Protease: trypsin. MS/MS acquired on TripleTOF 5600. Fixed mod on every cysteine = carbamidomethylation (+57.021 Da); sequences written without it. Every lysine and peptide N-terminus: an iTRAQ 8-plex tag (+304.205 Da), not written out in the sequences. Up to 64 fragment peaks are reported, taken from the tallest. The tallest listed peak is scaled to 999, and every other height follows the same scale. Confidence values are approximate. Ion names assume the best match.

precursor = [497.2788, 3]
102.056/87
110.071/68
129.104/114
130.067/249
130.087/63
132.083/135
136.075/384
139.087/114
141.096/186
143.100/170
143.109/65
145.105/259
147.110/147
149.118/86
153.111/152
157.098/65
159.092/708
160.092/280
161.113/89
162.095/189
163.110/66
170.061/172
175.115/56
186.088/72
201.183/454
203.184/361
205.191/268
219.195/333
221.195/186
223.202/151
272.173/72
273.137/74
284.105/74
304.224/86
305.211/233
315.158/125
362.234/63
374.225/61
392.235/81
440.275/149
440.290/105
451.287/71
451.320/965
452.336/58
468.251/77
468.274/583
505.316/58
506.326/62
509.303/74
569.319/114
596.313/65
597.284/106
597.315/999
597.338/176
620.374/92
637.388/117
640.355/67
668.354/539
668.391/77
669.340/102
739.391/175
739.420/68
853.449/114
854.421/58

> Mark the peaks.
imm. E	102.06
imm. Y	136.08
imm. W	159.09
AN internal	186.09
whole tag	305.21
a1	440.28
y1	451.32
b1	468.27
a2	569.32
b2	597.32
y2-NH3	620.37
y2	637.39
a3	640.36
b3	668.35
b4	739.39

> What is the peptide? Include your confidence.
#1 YEAANWK | 99%

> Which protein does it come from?
Proteasome subunit alpha type (PSMA6, A0ABI7X188), residues 96 to 102.

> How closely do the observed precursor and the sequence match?
The calculated m/z is 497.2802, so the error is -2.7 ppm.

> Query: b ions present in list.
b1, b2, b3 and b4.

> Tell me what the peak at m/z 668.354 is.
m/z 668.354: b3, the first 3 residues (YEA), charge 1+.